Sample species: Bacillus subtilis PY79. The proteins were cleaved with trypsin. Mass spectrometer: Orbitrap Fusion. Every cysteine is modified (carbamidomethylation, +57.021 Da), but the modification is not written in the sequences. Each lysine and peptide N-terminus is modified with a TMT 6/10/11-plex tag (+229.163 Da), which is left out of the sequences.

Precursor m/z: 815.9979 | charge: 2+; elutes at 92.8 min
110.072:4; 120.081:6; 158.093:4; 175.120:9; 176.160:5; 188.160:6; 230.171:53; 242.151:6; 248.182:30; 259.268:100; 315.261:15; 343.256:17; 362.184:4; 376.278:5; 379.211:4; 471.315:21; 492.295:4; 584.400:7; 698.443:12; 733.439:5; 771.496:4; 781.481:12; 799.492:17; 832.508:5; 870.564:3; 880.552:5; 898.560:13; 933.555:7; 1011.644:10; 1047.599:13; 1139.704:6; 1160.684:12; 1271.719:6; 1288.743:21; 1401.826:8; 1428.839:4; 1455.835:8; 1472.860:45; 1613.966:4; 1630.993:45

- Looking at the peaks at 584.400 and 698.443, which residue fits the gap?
  Gap 114.043: asparagine (N), residue mass 114.043.

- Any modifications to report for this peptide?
  Negative.

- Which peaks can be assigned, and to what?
  y1 +R 175.12
y3 +GF 379.21
y4 +I 492.30
y6 +LQ 733.44
y7 +V 832.51
y8 +T 933.56
y9 +N 1047.60
y10 +L 1160.68
y11 +Q 1288.74
b1 +I 343.26
b2 +Q 471.32
b3 +L 584.40
b4 +N 698.44
b5 +T 799.49
b6 +V 898.56
b7 +L 1011.64
b8 +Q 1139.70
y1-NH3 158.09
y3-NH3 362.18
y11-NH3 1271.72
b5-H2O 781.48
b6-H2O 880.55
a1 315.26
a5 771.50
a6 870.56
precursor 1630.99
internal-QL 242.15
imm(F) 120.08
intact tag 230.17

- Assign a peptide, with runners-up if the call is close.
  IQLNTVLQIGFR (very high, 99%)

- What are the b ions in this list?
  b1, b2, b3, b4, b5, b6, b7 and b8.

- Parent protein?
  Cortical fragment-lytic enzyme (sleL, P37531), residues 81 to 92; the same sequence is also encoded elsewhere (other genes: 1).